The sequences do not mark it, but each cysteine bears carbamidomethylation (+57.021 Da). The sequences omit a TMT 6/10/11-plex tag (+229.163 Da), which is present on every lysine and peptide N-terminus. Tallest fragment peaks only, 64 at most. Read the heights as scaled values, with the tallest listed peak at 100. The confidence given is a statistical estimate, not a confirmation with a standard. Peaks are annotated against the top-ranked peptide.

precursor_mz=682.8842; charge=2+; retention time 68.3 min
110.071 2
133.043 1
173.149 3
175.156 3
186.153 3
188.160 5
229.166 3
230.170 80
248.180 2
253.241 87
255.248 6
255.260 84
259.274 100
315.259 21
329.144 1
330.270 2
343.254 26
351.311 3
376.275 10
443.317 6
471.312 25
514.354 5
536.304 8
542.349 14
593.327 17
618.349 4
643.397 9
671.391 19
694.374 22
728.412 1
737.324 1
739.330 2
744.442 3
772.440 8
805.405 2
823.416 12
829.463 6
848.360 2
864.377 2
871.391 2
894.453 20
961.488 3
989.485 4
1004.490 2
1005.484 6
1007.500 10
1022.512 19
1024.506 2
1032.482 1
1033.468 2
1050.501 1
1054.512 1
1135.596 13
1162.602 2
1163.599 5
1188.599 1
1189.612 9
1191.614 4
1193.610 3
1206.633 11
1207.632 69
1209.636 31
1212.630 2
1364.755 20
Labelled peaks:
376.275	y1 +K
536.304	y2 +C
593.327	y3 +G
694.374	y4 +T
823.416	y5 +E
894.453	y6 +A
1022.512	y7 +Q
343.254	b1 +L
471.312	b2 +Q
542.349	b3 +A
671.391	b4 +E
772.440	b5 +T
829.463	b6 +G
989.485	b7 +C
805.405	y5-18
1005.484	y7-17
315.259	a1
443.317	a2
514.354	a3
643.397	a4
744.442	a5
1364.755	parent
329.144	int(QAE)
133.043	immonium C(cam)
230.170	intact tag
Sequences that fit:
  LQAETGCK - 99%
Modifications: only the fixed ones; Molecular formula: C52[13C]8H103N13[15N]2O18S; Monoisotopic mass: 1363.7535 Da; Precursor mass error: +0.2 ppm; Intensity explained: 43%; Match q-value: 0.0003; Source protein: Far upstream element-binding protein (MGAL_10B027877, A0A8B6FWW3); Residues: 138-145; Species: Mytilus galloprovincialis

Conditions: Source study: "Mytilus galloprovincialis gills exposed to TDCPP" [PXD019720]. Species sampled: Mytilus galloprovincialis. Enzyme: trypsin. Acquired on LTQ Orbitrap Elite.